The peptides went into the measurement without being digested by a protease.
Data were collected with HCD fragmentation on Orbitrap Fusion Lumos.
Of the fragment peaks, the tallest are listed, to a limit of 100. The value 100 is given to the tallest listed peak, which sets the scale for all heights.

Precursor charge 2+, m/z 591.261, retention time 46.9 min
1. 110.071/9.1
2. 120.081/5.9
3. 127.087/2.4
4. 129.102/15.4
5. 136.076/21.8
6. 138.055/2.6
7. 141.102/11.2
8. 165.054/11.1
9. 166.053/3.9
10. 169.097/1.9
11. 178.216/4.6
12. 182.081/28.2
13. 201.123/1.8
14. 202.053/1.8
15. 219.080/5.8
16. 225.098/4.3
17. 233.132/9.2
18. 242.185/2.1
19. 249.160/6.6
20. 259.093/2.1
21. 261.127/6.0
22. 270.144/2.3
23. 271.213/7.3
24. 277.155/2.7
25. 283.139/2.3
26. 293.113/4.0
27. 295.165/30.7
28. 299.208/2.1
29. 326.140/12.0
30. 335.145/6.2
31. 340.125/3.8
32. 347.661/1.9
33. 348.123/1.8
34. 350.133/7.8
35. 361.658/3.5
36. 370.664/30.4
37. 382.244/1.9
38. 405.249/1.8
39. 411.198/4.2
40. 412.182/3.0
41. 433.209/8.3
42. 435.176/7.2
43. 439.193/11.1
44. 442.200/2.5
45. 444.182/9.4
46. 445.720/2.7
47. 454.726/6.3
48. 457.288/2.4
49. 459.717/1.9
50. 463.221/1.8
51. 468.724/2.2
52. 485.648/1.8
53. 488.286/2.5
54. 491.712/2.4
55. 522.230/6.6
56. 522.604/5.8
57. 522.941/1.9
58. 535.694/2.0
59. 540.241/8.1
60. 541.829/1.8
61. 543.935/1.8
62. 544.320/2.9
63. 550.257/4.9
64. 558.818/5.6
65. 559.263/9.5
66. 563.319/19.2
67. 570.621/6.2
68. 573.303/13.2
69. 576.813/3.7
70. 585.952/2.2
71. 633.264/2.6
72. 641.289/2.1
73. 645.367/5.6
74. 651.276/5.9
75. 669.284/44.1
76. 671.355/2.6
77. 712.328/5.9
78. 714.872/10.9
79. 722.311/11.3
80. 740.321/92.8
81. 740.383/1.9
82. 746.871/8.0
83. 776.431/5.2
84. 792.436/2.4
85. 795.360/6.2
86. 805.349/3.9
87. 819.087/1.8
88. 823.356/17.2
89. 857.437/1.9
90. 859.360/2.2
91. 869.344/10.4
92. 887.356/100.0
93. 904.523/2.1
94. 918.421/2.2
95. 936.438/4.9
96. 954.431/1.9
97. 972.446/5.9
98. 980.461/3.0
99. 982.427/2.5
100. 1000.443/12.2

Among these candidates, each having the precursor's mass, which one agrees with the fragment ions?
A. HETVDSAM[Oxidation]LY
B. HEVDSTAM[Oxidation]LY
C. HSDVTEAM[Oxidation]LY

Best fit: C

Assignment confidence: high
Annotation:
110.071 immonium H
136.076 immonium Y
182.081 y1
201.123 int. VT
219.080 int. AM[Oxidation]
225.098 b2
233.132 int. M[Oxidation]L-CO
261.127 int. M[Oxidation]L
277.155 y2-H2O
295.165 y2
326.140 b6-H2O++
335.145 b6++
340.125 b3
348.123 int. EAM[Oxidation]
361.658 b7-H2O++
370.664 b7++
411.198 a4
435.176 b8-H2O++
439.193 b4
442.200 y3
444.182 b8++
522.230 b5-H2O
540.241 b5
559.263 prec-CH4SO++
641.289 a6
651.276 b6-H2O
669.284 b6
712.328 a7
722.311 b7-H2O
740.321 b7
823.356 b8-CH4SO
859.360 a8
869.344 b8-H2O
887.356 b8
936.438 b9-CH4SO
972.446 a9
980.461 y9-CH4SO
982.427 b9-H2O
1000.443 b9